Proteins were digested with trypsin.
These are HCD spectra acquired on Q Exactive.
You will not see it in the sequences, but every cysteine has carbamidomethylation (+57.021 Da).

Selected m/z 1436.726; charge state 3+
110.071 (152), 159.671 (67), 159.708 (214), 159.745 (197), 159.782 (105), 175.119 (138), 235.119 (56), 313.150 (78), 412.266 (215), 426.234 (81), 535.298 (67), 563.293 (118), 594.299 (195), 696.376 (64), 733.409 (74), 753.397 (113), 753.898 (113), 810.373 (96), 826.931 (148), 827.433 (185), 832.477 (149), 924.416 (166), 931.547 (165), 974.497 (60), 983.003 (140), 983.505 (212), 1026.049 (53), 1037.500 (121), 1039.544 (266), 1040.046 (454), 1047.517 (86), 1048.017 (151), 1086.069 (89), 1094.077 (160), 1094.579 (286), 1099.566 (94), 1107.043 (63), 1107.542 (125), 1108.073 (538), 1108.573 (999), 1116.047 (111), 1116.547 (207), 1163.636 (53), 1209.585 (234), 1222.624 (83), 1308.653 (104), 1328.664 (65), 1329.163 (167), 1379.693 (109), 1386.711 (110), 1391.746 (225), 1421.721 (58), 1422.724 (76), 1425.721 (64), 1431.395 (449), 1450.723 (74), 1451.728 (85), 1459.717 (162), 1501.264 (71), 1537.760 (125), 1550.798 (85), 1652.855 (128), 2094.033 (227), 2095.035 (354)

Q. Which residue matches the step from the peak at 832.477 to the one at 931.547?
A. The gap is 99.070, which matches valine (V), residue mass 99.068.

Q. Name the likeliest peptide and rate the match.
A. RAALPSHVVTMLDNFPTNLHPMSQLSAAVTALNSESNFAR
How sure: confident, 99%
Competing matches: none close

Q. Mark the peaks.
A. 175.119 y1, 594.299 y5, 810.373 y7, 924.416 y8, 1037.500 y9, 1209.585 y11, 1308.653 y12, 1379.693 y13, 1450.723 y14, 1537.760 y15, 2094.033 y20, 1047.517 y20(2+), 1116.047 y21(2+), 1328.664 y25(2+), 412.266 b4, 733.409 b7, 832.477 b8, 931.547 b9, 1163.636 b11, 1391.746 b13, 696.376 b13(2+), 753.397 b14(2+), 1652.855 b15, 826.931 b15(2+), 983.003 b18(2+), 1039.544 b19(2+), 1108.073 b20(2+), 1107.043 y21-H2O(2+), 1107.542 y21-NH3(2+), 974.497 b18-NH3(2+), 1099.566 b20-NH3(2+), 235.119 int HP, 313.150 int PTN, 426.234 int PTNL, 563.293 int PTNLH, 110.071 imm. H, 753.898 b14(2+) iso1, 827.433 b15(2+) iso1, 983.505 b18(2+) iso1, 1040.046 b19(2+) iso1, 1048.017 y20(2+) iso1, 1108.573 b20(2+) iso1, 1116.547 y21(2+) iso1, 1329.163 y25(2+) iso1, 1451.728 y14 iso1, 2095.035 y20 iso1

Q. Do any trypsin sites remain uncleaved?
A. Missed cleavages: 1; C-terminal to R1.

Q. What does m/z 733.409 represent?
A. m/z 733.409: b7, the first 7 residues (RAALPSH), charge 1+.

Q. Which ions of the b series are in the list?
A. b4, b7, b8, b9, b11, b13, b14, b15, b18, b19 and b20.

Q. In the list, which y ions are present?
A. y1, y5, y7, y8, y9, y11, y12, y13, y14, y15, y20, y21 and y25.